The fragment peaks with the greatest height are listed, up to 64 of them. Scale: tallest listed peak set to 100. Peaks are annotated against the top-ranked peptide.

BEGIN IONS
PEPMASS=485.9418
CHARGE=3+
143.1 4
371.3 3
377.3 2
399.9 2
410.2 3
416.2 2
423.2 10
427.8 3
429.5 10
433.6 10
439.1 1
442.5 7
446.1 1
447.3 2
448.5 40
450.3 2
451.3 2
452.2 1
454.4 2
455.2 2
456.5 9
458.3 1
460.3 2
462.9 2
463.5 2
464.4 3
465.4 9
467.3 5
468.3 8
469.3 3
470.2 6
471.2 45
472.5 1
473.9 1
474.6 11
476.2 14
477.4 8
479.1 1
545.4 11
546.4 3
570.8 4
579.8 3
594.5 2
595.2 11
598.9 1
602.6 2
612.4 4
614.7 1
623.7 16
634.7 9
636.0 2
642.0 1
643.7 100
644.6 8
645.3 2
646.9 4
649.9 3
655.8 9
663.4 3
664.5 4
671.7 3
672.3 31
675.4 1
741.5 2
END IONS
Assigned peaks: 448.5 = y4; 545.4 = y5 +P; 423.2 = y8²⁺ +GNK; 643.7 = y12²⁺; 429.5 = y12³⁺; 612.4 = b5; 456.5 = b8²⁺ +GNK; 655.8 = b12²⁺; 465.4 = b4-H2O; 143.1 = a1; 595.2 = y11²⁺ or b5-NH3; 546.4 = y5 13C
Match: (cam)-LPSKEGNKPSTLK
Estimated probability: 20%
Competing matches: LPSKEGNK(cam)PSTLK (10%); LPSKE(cam)GNKPSTLK (5%); LPSK(cam)EGNKPSTLK (5%)
Neutral mass: 1454.804 Da

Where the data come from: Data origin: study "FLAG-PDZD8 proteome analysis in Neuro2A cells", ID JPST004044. Organism: Mus musculus. Recorded for this sample: strain: Neuro2A; material: cells; extract: FLAG immunoprecipitate. The protease used was trypsin. Analysis was carried out on LTQ Orbitrap. Expect fragment mass errors of up to 0.5 m/z.